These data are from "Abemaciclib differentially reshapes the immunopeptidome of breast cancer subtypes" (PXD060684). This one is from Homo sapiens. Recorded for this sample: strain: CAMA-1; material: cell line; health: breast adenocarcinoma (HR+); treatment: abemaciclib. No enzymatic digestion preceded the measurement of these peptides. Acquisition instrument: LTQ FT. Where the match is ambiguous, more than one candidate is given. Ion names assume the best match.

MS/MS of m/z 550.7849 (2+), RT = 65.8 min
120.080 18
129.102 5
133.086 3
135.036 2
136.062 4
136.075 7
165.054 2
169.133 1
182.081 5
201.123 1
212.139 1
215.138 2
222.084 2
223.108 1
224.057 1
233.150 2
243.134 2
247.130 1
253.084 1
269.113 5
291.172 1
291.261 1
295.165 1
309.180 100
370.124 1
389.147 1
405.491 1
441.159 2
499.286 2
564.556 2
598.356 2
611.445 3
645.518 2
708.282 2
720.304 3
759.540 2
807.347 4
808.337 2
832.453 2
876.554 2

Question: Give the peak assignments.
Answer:
y1 +Y	182.081
y2 +S	269.113
b4	499.286
b5 +V	598.356
b7 +FS	832.453
Imm-F	120.080
Imm-Y	136.075

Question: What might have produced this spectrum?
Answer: KIQEVFSSY
P(correct): 0.99
Next best: -

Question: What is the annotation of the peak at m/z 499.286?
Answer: The identity of the m/z 499.286 peak is b4: the first 4 residues (KIQE), charge 1+.

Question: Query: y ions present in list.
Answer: y1 and y2.

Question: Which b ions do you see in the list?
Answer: b4, b5 and b7.